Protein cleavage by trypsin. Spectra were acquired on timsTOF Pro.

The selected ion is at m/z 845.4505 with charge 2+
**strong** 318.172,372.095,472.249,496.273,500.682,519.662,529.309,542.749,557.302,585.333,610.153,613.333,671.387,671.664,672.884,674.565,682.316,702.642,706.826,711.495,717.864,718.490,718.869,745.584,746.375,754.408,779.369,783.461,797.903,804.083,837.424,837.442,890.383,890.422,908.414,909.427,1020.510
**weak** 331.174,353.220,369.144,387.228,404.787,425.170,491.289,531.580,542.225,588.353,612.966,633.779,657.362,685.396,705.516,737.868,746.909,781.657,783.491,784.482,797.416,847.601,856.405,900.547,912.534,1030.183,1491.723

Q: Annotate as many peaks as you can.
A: 682.316: y6, 779.369: y7 +P, 1020.510: y9 +LQ, 717.864: y13(2+), 1491.723: y14 +G, 746.375: y14(2+), 353.220: b4, 557.302: b6 +FG, 783.461: b8 +LL, 331.174: y3-H2O, 890.422: y8-NH3, 737.868: y14-NH3(2+), 529.309: a6

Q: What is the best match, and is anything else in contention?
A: VVGPFGLLQPFADAMK (prob. 0.99)

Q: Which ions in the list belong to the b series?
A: b4, b6 and b8.

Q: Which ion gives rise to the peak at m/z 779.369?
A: m/z 779.369 represents y7, namely the last 7 residues (PFADAMK), charge 1+.

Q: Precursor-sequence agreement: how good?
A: The expected m/z is 845.4553, making the error -5.6 ppm.

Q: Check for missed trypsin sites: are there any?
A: No missed cleavages.